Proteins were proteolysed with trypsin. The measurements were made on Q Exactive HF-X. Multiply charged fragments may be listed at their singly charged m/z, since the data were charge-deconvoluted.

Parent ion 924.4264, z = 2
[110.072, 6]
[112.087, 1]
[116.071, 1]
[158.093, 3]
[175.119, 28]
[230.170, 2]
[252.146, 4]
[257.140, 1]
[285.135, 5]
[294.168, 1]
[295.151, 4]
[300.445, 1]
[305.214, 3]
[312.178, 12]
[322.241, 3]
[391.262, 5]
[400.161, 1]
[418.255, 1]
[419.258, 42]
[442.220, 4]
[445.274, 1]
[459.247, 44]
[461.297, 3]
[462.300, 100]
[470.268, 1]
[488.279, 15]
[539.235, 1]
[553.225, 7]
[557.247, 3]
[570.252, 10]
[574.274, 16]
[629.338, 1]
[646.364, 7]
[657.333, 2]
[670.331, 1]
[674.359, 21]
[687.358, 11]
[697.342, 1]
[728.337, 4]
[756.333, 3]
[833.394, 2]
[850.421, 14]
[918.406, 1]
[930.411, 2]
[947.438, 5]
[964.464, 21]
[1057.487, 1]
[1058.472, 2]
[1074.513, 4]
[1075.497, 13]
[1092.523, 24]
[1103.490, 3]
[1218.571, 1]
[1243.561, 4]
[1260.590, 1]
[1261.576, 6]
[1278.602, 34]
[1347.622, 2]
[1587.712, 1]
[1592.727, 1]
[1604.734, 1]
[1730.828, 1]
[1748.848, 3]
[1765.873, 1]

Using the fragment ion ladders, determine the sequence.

Neutral mass 1846.838 Da (precursor m/z 924.4264, 2+).

y ions, from the C-terminus, starting at water plus a proton (19.018):
y1 175.119: +156.101 = R
y2 312.178: +137.059 = H
y3 459.247: +147.069 = F
y4 574.274: +115.027 = D
y5 687.358: +113.084 = L/I
y6 850.421: +163.063 = Y
y7 964.464: +114.043 = N
y8 1092.523: +128.059 = Q
y9 1278.602: +186.079 = W
From the final y ion to the whole peptide (MH+): 569.24 = an unassigned stretch

b-ion ladder, read starting at the N-terminus, from a single proton (1.007):
b1 419.258: +418.251 = N with the terminal +304.21
b2 570.252: +150.994 = C(+47.98)
b3 756.333: +186.081 = W

We match the spectrum to [+304.2071]-NC[+47.9847]WQNYLDFHR, calculated mass 1846.838 Da. Telling L from I takes more than these masses.

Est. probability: 90%
Identified fragments:
110.07  Imm-H
112.09  Imm-R-NH3
158.09  y1-NH3
175.12  y1
257.14  internal FH-CO
285.14  internal FH
294.17  y2-H2O
295.15  y2-NH3
305.21  intact tag
312.18  y2
391.26  a1
400.16  internal DFH
419.26  b1
442.22  y3-NH3
459.25  y3
553.23  b2-NH3
557.25  y4-NH3
570.25  b2
574.27  y4
670.33  y5-NH3
687.36  y5
728.34  a3
756.33  b3
833.39  y6-NH3
850.42  y6
947.44  y7-NH3
964.46  y7
1074.51  y8-H2O
1075.50  y8-NH3
1092.52  y8
1260.59  y9-H2O
1261.58  y9-NH3
1278.60  y9